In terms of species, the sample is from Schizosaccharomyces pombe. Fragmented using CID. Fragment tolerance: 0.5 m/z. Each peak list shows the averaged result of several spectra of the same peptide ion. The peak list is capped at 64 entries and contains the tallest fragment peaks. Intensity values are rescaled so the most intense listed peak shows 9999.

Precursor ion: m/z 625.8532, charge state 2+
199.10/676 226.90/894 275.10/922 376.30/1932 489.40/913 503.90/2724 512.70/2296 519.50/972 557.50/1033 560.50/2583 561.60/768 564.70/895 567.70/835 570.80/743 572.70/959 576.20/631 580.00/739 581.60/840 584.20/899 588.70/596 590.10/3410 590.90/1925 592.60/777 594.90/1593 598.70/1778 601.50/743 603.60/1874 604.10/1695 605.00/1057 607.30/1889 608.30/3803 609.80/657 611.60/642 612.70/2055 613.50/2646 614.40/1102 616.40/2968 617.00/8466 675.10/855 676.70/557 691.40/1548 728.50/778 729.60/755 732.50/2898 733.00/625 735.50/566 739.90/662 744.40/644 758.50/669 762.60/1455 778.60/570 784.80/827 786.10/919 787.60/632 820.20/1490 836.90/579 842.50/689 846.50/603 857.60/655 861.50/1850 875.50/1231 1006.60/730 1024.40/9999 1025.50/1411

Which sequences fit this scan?
  LIYETAALTGAK - 0.99

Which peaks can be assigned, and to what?
y3+ at 275.10, y4+ at 376.30, y5+ at 489.40, y8+ at 732.50, y9+ at 861.50, y10+ at 1024.40, b6+ at 691.40, b7+ at 762.60, b8+ at 875.50, y10-H2O+ at 1006.60, b7-H2O+ at 744.40, b8-H2O+ at 857.60, a2+ at 199.10, y6+ or y11-H2O++ at 560.50, prec-H2O++ at 617.00, y10+ isotope at 1025.50

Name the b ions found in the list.
b6, b7 and b8.